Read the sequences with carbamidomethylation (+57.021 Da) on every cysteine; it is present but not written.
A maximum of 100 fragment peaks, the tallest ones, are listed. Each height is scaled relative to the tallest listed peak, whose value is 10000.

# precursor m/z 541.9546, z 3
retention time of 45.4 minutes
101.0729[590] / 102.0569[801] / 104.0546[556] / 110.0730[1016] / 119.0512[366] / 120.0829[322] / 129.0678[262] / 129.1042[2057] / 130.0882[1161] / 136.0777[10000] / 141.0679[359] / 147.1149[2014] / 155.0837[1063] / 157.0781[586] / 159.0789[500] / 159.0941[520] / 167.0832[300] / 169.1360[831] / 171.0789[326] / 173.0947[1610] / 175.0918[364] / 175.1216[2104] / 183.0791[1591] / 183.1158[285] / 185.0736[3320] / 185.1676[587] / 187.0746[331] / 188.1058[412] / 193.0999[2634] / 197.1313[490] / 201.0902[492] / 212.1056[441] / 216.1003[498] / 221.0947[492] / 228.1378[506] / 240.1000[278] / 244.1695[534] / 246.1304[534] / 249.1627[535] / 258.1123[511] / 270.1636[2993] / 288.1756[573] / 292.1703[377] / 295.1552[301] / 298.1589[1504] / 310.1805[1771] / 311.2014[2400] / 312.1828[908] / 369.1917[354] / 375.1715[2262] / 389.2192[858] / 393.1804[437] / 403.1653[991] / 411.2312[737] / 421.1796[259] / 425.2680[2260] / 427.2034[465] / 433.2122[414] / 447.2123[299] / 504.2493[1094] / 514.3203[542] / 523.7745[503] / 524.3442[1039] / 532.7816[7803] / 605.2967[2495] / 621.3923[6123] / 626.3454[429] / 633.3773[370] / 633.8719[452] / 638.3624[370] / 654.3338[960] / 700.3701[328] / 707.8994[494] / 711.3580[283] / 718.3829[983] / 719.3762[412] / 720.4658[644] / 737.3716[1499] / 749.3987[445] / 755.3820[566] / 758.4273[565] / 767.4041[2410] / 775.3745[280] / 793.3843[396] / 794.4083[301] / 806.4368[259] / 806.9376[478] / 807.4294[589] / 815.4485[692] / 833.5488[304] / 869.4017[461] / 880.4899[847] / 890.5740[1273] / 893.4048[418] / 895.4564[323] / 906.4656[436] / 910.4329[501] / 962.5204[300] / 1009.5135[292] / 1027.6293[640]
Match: YKEEVGSLLTDVDR
Confidence in the match: near certain
Modified residues: none | Formula: C70H114N18O26 | Theoretical neutral mass: 1622.8152 Da | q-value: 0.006 | Source protein: AI-2E family transporter (CKN69_04420, A0A7Z8G6I8) | Organism: Carnobacterium divergens | Precursor neutral mass: 1622.842 Da
Ions assigned:
- 102.0569: imm E
- 136.0777: imm Y
- 175.1216: y1
- 292.1703: b2
- 389.2192: y3
- 504.2493: y4
- 605.2967: y5
- 700.3701: y6-H2O
- 718.3829: y6
- 775.3745: b7-H2O
- 793.3843: b7
- 906.4656: b8
Probable second peptide in the scan: EAGYINTMQQHGLVPVIHR, charge 4, m/z 541.54; its peaks: b2 201.0902, b3 258.1123, y2 312.1828, b4 421.1796, y3 425.2680, y5 621.3923, y6 720.4658, y7 833.5488, y8 890.5740, y9 1027.6293

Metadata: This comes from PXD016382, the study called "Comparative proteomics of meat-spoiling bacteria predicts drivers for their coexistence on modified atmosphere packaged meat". Recorded for this sample: material: bacterial cells; medium: meat simulation medium; time: exponential growth phase. Proteins were cut into peptides with trypsin. MS2 spectra: HCD, acquired on Q Exactive HF-X.